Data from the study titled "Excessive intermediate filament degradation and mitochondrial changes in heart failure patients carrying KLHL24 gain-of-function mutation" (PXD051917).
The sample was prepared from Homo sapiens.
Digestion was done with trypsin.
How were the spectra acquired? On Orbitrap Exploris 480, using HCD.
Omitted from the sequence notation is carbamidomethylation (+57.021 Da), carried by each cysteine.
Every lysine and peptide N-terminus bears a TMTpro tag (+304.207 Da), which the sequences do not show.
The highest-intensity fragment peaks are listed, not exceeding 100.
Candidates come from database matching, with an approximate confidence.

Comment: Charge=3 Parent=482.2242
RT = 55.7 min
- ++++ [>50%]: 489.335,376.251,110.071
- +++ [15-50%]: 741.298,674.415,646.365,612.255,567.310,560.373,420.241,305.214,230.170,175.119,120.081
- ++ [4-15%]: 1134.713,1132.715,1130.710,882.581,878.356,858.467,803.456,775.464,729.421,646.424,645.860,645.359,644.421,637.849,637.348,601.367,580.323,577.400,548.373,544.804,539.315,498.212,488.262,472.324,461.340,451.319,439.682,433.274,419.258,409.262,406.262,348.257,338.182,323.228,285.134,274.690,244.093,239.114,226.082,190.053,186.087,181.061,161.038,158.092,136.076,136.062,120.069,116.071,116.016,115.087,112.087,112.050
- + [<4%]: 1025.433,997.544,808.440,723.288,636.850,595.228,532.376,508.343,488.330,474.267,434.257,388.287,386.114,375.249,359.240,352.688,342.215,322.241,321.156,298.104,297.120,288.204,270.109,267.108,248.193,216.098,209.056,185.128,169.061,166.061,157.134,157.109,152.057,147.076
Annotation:
175.119 y1
338.182 y2
498.212 y3
612.255 y4
741.298 y5
878.356 y6
439.682 y6(2+)
1025.433 y7
420.241 b1
567.310 b2
352.688 b3(2+)
157.109 y1-H2O
158.092 y1-NH3
321.156 y2-NH3
595.228 y4-NH3
723.288 y5-H2O
539.315 a2
110.071 imm. H
112.087 imm. R-NH3
120.081 imm. F
136.076 imm. Y
305.214 whole tag
Peptide call: N[+0.9840]FHENCYR
Confidence: firm, 98%
Calculated mass: 1443.6526 Da
Error: -1.3 ppm
Matched intensity: 37%
Cleavages seen: 7 of 7
Source protein: Filamin-binding LIM protein 1 (FBLIM1, Q8WUP2)
Position in protein: 327-334
Observed mass: 1443.651 Da